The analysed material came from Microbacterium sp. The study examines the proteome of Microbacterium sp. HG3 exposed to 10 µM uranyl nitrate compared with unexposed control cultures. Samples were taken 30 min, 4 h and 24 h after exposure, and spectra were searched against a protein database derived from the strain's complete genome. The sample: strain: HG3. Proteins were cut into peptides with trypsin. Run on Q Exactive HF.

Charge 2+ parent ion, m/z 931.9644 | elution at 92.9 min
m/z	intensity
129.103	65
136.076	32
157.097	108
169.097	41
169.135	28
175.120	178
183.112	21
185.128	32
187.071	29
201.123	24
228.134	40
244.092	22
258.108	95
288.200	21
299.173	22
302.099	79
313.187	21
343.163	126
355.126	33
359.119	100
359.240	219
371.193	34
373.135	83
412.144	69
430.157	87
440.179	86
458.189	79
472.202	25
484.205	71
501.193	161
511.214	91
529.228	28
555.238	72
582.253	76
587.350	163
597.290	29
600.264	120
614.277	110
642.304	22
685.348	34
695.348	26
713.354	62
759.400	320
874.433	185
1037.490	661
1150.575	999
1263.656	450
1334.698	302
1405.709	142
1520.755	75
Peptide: VGADDAAILYDGDLDALR
Estimated probability: 0.99
Modified residues: none | Chemical formula: C80H127N21O30 | Calculated mass: 1861.9058 Da | Precursor error: +4.5 ppm | Explained intensity: 86% | Cleavages seen: 14 of 17 | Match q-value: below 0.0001 | Source protein: PfkB family carbohydrate kinase (NMQ05_03950, A0ACD4B8H0) | Precursor neutral mass: 1861.914 Da | Residues whose order the peaks leave open: V1-G2, G12-D13, L14-D15
Ion assignments:
175.120 y1
288.200 y2
359.240 y3
587.350 y5
759.400 y7
874.433 y8
1037.490 y9
1150.575 y10
1263.656 y11
1334.698 y12
1405.709 y13
1520.755 y14
157.097 b2
228.134 b3
343.163 b4
458.189 b5
529.228 b6
600.264 b7
713.354 b8
685.348 y6-NH3
440.179 b5-H2O
511.214 b6-H2O
582.253 b7-H2O
695.348 b8-H2O
129.103 a2
185.128 int. AI
187.071 int. AD
244.092 int. GAD
258.108 int. DAA
302.099 int. ADD
359.119 int. GADD
371.193 int. DAAI
373.135 int. ADDA
136.076 imm(Y)